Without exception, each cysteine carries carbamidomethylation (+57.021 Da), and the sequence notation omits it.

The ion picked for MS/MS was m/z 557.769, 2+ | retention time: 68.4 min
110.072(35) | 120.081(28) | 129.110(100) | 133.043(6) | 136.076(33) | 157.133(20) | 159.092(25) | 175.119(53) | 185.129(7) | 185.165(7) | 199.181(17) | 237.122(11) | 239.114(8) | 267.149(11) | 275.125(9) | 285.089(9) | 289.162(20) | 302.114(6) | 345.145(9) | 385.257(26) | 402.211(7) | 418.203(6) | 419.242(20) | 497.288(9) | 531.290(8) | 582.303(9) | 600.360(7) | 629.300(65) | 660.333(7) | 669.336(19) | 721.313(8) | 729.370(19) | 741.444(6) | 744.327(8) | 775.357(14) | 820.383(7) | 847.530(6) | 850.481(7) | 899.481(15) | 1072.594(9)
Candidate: LAWDPQDNR, probability 99%
Molecular formula: C48H71N15O16; Theoretical neutral mass: 1113.5203 Da; Share of listed intensity explained: 28%; Bond coverage: 5 of 8; Observed mass: 1113.523 Da
Peak identities: a2 = 157.133, W immonium = 159.092, y1 = 175.119, b2 = 185.129, y2 = 289.162, y5 = 629.300, y6 = 744.327

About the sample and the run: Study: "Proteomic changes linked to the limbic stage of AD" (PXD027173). Sample source (organism): Homo sapiens. Conditions of this sample: material: brain tissue, entorhinal cortex; clinical group: Alzheimer's disease (Braak stage III-IV); extract: NAS-d3 chemical acetylation, unenriched peptides (global proteome and acetylome). Digestion enzyme: trypsin. Mass spectrometer Q Exactive HF, fragmentation HCD.